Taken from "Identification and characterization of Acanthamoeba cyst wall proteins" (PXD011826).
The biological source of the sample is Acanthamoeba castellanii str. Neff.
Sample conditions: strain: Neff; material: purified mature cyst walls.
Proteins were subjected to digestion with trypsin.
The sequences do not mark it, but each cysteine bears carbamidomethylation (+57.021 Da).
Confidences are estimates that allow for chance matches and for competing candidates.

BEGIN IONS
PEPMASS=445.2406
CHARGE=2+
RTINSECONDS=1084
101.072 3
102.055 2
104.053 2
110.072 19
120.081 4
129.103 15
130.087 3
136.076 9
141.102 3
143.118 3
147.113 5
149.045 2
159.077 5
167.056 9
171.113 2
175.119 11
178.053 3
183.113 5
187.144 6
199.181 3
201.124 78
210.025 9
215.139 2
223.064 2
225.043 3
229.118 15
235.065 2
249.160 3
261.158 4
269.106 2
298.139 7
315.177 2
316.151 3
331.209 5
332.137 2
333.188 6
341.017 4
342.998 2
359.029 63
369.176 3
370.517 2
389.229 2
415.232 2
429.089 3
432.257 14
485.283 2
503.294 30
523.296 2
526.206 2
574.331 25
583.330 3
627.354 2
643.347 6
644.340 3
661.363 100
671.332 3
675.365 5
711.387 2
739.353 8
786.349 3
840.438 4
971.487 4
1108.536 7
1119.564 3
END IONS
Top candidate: DLSAATGVR
Confidence: near certain
Chemical formula: C36H64N12O14
Intensity explained: 55%
Cleavages seen: 6 of 8
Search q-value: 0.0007
From protein: Choice-of-anchor A domain-containing protein (ACA1_133400, L8H3L4)
Organism: Acanthamoeba castellanii
Observed mass: 888.467 Da
Peak identities: 159.077 internal SA, 175.119 y1, 201.124 a2, 229.118 b2, 298.139 b3-H2O, 316.151 b3, 331.209 y3, 369.176 b4-H2O, 415.232 y4-NH3, 432.257 y4, 485.283 y5-H2O, 503.294 y5, 574.331 y6, 643.347 y7-H2O, 644.340 y7-NH3, 661.363 y7